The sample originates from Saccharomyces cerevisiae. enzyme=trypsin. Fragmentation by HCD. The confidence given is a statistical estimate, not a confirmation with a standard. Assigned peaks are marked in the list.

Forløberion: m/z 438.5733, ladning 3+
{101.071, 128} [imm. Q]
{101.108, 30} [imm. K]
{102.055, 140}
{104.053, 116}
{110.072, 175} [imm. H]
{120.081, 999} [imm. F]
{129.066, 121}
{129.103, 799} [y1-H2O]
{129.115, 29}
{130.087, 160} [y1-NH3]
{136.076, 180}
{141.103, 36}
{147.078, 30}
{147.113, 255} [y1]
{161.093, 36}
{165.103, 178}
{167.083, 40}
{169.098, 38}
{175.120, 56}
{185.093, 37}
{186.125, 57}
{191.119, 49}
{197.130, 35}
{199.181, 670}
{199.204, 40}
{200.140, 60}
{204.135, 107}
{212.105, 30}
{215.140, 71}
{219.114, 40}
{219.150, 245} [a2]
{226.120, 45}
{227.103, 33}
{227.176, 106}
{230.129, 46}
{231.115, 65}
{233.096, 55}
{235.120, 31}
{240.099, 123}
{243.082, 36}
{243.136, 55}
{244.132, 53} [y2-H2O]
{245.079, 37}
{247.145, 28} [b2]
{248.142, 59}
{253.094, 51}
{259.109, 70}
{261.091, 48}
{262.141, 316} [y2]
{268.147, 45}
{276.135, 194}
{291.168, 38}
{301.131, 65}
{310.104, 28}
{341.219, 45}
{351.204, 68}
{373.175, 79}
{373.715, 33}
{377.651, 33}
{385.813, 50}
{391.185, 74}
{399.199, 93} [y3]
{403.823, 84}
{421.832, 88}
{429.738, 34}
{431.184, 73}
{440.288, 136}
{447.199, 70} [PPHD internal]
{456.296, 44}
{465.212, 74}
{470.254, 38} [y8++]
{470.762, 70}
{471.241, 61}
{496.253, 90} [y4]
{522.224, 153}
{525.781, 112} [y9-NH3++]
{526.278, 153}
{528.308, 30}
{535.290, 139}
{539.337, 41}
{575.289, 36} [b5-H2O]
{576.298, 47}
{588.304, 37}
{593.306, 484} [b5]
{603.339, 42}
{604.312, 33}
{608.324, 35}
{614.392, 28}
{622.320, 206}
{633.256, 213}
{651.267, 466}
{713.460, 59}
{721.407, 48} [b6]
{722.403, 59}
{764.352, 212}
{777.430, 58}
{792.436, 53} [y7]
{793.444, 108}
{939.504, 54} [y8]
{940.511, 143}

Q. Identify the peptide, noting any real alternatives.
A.
- VFQFAKPPHDK: 99%
Probably co-isolated: LIEMEDK, 2+, precursor 439.22. Ions: b2 227.176, y3 391.185, y4 522.224, y5 651.267, y6 764.352